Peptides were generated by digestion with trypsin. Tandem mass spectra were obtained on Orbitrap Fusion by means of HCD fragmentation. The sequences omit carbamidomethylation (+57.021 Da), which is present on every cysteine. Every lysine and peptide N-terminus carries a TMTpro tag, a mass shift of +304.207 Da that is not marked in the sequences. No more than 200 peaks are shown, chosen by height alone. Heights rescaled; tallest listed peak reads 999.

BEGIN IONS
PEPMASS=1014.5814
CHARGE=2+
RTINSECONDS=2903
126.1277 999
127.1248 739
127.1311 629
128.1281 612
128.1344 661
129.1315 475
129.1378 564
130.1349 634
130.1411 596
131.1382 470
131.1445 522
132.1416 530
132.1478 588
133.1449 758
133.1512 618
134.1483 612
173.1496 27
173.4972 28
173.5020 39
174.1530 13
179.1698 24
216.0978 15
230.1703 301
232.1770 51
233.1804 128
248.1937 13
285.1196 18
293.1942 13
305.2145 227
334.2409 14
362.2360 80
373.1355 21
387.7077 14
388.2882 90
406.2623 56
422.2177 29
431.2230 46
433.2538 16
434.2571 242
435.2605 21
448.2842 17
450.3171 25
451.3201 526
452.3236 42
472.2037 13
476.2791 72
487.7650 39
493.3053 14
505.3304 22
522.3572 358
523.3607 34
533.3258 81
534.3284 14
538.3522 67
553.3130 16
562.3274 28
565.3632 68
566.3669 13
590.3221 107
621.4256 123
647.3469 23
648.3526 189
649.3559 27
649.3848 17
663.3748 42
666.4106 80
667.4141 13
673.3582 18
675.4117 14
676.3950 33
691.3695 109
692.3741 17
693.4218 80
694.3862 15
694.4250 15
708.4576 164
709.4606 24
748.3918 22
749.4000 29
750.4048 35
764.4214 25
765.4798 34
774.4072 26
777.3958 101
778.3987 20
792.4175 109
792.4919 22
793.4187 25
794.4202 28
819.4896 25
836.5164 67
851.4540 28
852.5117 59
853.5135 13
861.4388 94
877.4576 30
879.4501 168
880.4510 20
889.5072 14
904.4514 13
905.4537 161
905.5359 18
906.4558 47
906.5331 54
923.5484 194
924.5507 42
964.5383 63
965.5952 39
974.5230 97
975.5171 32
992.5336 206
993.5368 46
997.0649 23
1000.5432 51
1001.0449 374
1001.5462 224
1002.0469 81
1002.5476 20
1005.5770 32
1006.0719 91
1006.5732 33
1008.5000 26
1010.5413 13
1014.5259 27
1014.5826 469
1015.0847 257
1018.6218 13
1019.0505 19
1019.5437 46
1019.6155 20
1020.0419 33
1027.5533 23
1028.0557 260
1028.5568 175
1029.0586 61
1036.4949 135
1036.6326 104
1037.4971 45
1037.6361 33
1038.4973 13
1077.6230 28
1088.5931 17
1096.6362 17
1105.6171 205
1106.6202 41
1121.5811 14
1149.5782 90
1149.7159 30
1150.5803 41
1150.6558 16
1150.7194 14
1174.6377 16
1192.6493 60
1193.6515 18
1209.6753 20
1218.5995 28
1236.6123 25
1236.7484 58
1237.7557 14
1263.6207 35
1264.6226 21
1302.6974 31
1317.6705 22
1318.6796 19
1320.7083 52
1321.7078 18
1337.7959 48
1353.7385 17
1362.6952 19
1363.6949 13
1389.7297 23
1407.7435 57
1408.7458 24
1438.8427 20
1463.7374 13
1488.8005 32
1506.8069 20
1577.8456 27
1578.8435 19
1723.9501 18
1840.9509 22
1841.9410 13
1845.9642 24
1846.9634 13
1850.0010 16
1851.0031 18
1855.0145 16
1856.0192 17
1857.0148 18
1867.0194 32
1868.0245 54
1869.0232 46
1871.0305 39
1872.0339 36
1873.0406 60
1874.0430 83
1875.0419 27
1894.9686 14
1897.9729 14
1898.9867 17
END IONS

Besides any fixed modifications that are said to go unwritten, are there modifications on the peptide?
The answer is no.

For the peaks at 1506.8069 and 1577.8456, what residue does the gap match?
The gap is 71.0387, which matches alanine (A), residue mass 71.0371.

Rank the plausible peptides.
GNNTTSLLSQSVAK (prob. 99%)

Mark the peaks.
126.1277 [reporter], 127.1248 [reporter], 127.1311 [reporter], 128.1281 [reporter], 128.1344 [reporter], 129.1315 [reporter], 129.1378 [reporter], 130.1349 [reporter], 130.1411 [reporter], 131.1382 [reporter], 131.1445 [reporter], 132.1416 [reporter], 132.1478 [reporter], 133.1449 [reporter], 133.1512 [reporter], 134.1483 [reporter], 216.0978 [int(NT)], 305.2145 [intact tag], 334.2409 [a1], 362.2360 [b1], 448.2842 [a2], 451.3201 [y1], 452.3236 [y1 isotope], 476.2791 [b2], 505.3304 [y2-NH3], 522.3572 [y2], 523.3607 [y2 isotope], 562.3274 [a3], 590.3221 [b3], 621.4256 [y3], 663.3748 [a4], 673.3582 [b4-H2O], 691.3695 [b4], 692.3741 [b4 isotope], 708.4576 [y4], 709.4606 [y4 isotope], 764.4214 [a5], 774.4072 [b5-H2O], 792.4175 [b5], 793.4187 [b5 isotope], 819.4896 [y5-NH3], 836.5164 [y5], 851.4540 [a6], 861.4388 [b6-H2O], 879.4501 [b6], 880.4510 [b6 isotope], 905.5359 [y6-H2O], 923.5484 [y6], 924.5507 [y6 isotope], 964.5383 [a7], 974.5230 [b7-H2O], 992.5336 [b7], 993.5368 [b7 isotope], 1005.5770 [precursor-H2O(2+)], 1006.0719 [precursor-NH3(2+)], 1006.5732 [precursor-NH3(2+) isotope], 1014.5826 [precursor(2+)], 1015.0847 [precursor(2+) isotope], 1018.6218 [y7-H2O], 1019.6155 [y7-NH3], 1036.6326 [y7], 1037.6361 [y7 isotope], 1077.6230 [a8], 1088.5931 [b8-NH3], 1105.6171 [b8], 1106.6202 [b8 isotope], 1149.7159 [y8], 1150.7194 [y8 isotope], 1174.6377 [b9-H2O], 1192.6493 [b9], 1193.6515 [b9 isotope], 1236.7484 [y9], 1237.7557 [y9 isotope], 1302.6974 [b10-H2O], 1320.7083 [b10], 1321.7078 [b10 isotope], 1337.7959 [y10], 1389.7297 [b11-H2O], 1407.7435 [b11], 1408.7458 [b11 isotope], 1438.8427 [y11], 1488.8005 [b12-H2O], 1506.8069 [b12], 1577.8456 [b13], 1578.8435 [b13 isotope]

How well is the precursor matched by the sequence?
The m/z should be 1014.5827 in theory, so the error is -1.3 ppm.

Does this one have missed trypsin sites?
Zero.